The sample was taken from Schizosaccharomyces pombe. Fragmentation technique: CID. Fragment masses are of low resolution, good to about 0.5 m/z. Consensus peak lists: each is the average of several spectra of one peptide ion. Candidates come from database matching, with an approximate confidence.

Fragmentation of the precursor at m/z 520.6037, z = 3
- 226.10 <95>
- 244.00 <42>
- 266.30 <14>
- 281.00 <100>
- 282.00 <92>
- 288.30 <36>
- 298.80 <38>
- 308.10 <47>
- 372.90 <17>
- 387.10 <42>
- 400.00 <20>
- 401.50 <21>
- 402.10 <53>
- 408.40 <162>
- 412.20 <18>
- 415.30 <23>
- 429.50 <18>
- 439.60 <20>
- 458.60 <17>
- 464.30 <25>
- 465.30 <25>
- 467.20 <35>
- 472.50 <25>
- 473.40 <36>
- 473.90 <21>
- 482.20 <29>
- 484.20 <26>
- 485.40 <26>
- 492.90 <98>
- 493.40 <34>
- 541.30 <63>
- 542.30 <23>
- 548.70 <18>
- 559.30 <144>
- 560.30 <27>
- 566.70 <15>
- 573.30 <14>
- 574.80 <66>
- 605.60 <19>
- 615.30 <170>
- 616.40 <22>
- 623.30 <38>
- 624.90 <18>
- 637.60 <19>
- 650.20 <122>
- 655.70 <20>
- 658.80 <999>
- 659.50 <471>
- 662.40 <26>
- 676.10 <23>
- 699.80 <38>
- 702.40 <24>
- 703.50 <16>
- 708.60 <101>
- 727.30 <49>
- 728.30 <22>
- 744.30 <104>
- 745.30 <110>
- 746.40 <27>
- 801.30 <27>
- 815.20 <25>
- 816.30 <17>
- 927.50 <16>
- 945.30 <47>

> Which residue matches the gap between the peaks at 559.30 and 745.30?
The spacing comes out at 186.00. That corresponds to tryptophan (W), residue mass 186.08.

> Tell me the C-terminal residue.
The residue is arginine (R).

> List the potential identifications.
GSVPAFWAEVNNLR
Est. probability: 99%

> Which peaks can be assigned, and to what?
{"226.10": "b3-H2O", "244.00": "b3", "308.10": "y5 2+", "402.10": "y3", "408.40": "y7 2+", "559.30": "b6", "560.30": "b6 isotope", "574.80": "y9 2+", "615.30": "y5", "616.40": "y5 isotope", "650.20": "y11-NH3 2+ or y11-H2O 2+", "658.80": "y11 2+", "708.60": "y12 2+", "744.30": "y6", "745.30": "b7", "746.40": "b7 isotope", "945.30": "b9"}

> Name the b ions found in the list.
b3, b6, b7 and b9.

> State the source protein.
Uncharacterized protein C19F5.03 (SPBC19F5.03, O60162), residues 247 to 260.

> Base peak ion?
m/z 658.80 is identified as y11 2+, representing the last 11 residues (PAFWAEVNNLR), charge 2+.

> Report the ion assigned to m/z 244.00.
The m/z 244.00 peak is b3, meaning the first 3 residues (GSV), charge 1+.